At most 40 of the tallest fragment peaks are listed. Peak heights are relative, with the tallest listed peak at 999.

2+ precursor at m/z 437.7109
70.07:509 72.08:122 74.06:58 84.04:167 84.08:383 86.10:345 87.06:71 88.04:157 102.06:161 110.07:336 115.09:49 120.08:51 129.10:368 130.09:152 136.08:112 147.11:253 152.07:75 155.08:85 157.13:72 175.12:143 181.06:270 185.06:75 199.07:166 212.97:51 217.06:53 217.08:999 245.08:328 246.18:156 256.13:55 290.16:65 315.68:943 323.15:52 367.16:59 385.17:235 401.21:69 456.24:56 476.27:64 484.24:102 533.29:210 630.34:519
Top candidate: DEPGTEVK (prob. 0.98)
PTMs: none
Explained intensity: 72%
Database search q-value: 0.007
Neutral mass: 873.407 Da
Order taken from the database: D1-E2, T5-E6
Ion assignments: 147.11 is y(1); 246.18 is y(2); 476.27 is y(4); 533.29 is y(5); 630.34 is y(6); 315.68 is y(6)(2+); 245.08 is b(2); 129.10 is y(1)-H2O; 130.09 is y(1)-NH3; 88.04 is a(1); 217.08 is a(2); 155.08 is internal-PG; 256.13 is internal-PGT; 385.17 is internal-EPGT; 70.07 is imm(P); 72.08 is imm(V); 74.06 is imm(T); 84.04 is imm(E-H2O); 84.08 is imm(K-NH3); 102.06 is imm(E)

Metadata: Origin (species): Bos taurus. The sample: strain: German Holstein; material: kidney cortex and medulla; medium: total mixed ration, 15% crude protein. Peptides were produced with trypsin as the protease. The experiment used Q Exactive HF as its mass spectrometer.